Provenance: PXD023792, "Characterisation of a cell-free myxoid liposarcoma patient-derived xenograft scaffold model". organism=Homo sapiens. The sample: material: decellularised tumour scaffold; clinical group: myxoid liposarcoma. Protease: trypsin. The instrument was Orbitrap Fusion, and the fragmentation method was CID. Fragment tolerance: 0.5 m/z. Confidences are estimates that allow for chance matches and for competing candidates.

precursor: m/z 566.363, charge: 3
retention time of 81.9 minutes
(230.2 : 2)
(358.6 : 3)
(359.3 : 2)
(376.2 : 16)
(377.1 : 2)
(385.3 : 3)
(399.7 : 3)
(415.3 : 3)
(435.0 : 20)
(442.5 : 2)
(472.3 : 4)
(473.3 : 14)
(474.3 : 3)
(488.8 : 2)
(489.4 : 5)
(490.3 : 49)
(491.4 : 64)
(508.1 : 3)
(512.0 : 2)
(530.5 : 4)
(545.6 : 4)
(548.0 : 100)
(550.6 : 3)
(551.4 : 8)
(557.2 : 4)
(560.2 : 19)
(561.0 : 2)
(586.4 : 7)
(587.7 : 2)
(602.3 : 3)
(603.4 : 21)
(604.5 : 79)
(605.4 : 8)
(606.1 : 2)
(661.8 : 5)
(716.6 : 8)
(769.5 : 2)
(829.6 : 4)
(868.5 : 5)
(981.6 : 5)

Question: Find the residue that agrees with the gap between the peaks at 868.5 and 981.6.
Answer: Here the gap is 113.1, a match for leucine or isoleucine (L/I) with its residue mass of 113.1.

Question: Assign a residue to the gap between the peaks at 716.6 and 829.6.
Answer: Gap 113.0: leucine or isoleucine (L/I), residue mass 113.1.

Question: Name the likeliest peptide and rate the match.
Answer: (+229.16)-GGPQSLVILLNK(+229.16)
Confidence in the match: 0.99

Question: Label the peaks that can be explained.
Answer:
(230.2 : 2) n/a
(358.6 : 3) n/a
(359.3 : 2) n/a
(376.2 : 16) y_1
(377.1 : 2) y_1 13C
(385.3 : 3) b_6²⁺
(399.7 : 3) n/a
(415.3 : 3) y_5²⁺
(435.0 : 20) b_7²⁺
(442.5 : 2) n/a
(472.3 : 4) y_2-H2O
(473.3 : 14) y_2-NH3
(474.3 : 3) y_2-NH3 13C
(488.8 : 2) n/a
(489.4 : 5) n/a
(490.3 : 49) y_2
(491.4 : 64) b_8²⁺
(508.1 : 3) n/a
(512.0 : 2) n/a
(530.5 : 4) n/a
(545.6 : 4) n/a
(548.0 : 100) b_9²⁺
(550.6 : 3) n/a
(551.4 : 8) b_4-H2O
(557.2 : 4) n/a
(560.2 : 19) n/a
(561.0 : 2) n/a
(586.4 : 7) y_3-NH3
(587.7 : 2) n/a
(602.3 : 3) n/a
(603.4 : 21) y_3
(604.5 : 79) b_10²⁺
(605.4 : 8) n/a
(606.1 : 2) n/a
(661.8 : 5) n/a
(716.6 : 8) y_4
(769.5 : 2) b_6
(829.6 : 4) y_5
(868.5 : 5) b_7
(981.6 : 5) b_8

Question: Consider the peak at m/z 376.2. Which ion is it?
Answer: mz=376.2; ion=y_1; description=the last residue (K), charge 1+

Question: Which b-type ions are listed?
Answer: b6, b7, b8, b9 and b10.